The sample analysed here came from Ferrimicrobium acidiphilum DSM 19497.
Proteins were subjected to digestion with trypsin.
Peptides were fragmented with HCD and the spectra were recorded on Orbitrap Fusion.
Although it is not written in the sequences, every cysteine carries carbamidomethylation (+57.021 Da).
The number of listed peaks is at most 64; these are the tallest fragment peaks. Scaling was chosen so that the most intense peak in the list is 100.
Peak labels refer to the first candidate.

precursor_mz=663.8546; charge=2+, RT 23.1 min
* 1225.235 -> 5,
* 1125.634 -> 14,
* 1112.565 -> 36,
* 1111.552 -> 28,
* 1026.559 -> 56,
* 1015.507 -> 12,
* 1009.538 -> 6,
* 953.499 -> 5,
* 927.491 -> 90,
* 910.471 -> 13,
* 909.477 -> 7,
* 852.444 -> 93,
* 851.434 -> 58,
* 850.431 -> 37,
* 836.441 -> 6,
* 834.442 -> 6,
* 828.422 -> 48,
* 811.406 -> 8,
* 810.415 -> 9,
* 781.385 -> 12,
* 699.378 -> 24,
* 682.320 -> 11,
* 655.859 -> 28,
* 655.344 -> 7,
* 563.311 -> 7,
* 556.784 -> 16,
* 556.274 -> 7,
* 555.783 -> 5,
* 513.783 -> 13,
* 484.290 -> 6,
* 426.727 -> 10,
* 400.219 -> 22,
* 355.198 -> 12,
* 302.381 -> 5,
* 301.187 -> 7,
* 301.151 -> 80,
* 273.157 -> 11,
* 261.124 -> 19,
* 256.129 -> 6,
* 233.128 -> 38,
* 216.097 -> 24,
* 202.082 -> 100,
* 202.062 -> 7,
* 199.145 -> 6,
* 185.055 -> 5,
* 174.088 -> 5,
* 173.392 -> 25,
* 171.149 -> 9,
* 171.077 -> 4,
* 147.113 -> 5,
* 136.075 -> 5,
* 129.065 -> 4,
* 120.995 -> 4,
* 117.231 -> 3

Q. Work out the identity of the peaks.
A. 147.113 y1 | 484.290 y4 | 699.378 y6 | 828.422 y7 | 927.491 y8 | 1026.559 y9 | 513.783 y9++ | 1125.634 y10 | 563.311 y10++ | 202.082 b2 | 301.151 b3 | 400.219 b4 | 810.415 y7-H2O | 909.477 y8-H2O | 910.471 y8-NH3 | 1009.538 y9-NH3 | 185.055 b2-NH3 | 174.088 a2 | 273.157 a3 | 655.344 precursor-NH3++ | 171.149 internal VV-CO | 199.145 internal VV | 216.097 internal TN

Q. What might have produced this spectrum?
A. SNVVVETNHTVK
Conf.: 99%

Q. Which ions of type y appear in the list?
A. y1, y4, y6, y7, y8, y9 and y10.

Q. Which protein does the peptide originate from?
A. Ycf48-like protein (FEAC_23920, A0A0D8FUA9), residues 303 to 314.